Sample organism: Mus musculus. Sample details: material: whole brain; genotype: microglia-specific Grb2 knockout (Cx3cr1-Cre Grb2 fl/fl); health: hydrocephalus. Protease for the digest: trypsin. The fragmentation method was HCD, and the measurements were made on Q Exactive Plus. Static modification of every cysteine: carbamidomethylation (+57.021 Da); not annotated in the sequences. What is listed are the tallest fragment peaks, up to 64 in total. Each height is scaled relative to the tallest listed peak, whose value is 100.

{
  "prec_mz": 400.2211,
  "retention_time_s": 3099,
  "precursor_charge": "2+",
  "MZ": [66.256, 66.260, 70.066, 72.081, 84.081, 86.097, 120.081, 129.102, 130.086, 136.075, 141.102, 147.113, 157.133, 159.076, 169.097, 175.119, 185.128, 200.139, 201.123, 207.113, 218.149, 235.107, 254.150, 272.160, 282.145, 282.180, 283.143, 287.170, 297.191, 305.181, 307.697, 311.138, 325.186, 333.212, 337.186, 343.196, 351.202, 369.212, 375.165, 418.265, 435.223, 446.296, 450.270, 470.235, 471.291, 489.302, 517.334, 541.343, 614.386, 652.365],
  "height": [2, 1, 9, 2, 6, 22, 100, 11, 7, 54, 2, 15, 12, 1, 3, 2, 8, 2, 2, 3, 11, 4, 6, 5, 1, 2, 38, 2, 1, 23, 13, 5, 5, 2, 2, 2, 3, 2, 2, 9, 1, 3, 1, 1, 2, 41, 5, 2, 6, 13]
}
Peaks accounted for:
y1 147.113
y2 218.149
y3 305.181
y4 418.265
y5 489.302
y6 652.365
b2 311.138
y1-H2O 129.102
y1-NH3 130.086
y2-H2O 200.139
y2-NH3 201.123
y3-H2O 287.170
y5-H2O 471.291
a2 283.143
internal-SA 159.076
internal-YA-CO 207.113
internal-YA 235.107
internal-ALS-H2O 254.150
internal-ALS 272.160
internal-ALSA 343.196
internal-YALS 435.223
Imm-K-NH3 84.081
Imm-L/I 86.097
Imm-F 120.081
Imm-Y 136.075
Top hit: FYALSAK - 0.99
Modifications: none; Formula: C39H58N8O10; Precursor mass error: +0.1 ppm; Cleavages seen: 6 of 6; Measured neutral mass: 798.428 Da; Stretches of unproven order: none
Likely interfering peptide: LAPALSVK/2 at m/z 399.76, with b2 185.128, b3 282.180, y3 333.212, y4 446.296, y5 517.334, y6 614.386